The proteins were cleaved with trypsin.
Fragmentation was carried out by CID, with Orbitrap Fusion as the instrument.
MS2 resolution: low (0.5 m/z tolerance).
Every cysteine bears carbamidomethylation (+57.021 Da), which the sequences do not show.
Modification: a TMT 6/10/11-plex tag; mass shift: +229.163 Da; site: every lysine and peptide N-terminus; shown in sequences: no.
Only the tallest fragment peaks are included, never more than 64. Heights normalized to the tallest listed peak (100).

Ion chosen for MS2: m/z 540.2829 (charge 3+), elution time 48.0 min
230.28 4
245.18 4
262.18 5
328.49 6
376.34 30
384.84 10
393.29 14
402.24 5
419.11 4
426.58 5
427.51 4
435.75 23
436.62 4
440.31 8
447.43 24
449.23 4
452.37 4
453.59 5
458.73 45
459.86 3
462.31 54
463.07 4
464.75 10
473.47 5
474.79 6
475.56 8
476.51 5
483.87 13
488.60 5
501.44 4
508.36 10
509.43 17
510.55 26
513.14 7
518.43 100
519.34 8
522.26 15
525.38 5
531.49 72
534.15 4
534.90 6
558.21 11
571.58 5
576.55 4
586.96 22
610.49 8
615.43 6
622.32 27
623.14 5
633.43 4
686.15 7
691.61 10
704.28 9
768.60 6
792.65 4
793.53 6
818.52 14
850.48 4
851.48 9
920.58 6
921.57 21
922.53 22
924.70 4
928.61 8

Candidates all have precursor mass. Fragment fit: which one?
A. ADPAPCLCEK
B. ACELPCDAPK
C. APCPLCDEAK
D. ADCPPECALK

Option C. b and y ion matches: 3 for A, 3 for B, 10 for C and 5 for D.

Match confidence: high
Matched peaks:
531.49,y7²⁺
376.34,y1
622.32,b9²⁺
447.43,y2
586.96,b8²⁺
522.26,b7²⁺ or y7-H2O²⁺
558.21,b3
384.84,b5²⁺
691.61,y4
464.75,b6²⁺
851.48,y5
928.61,b6
768.60,b5
576.55,y3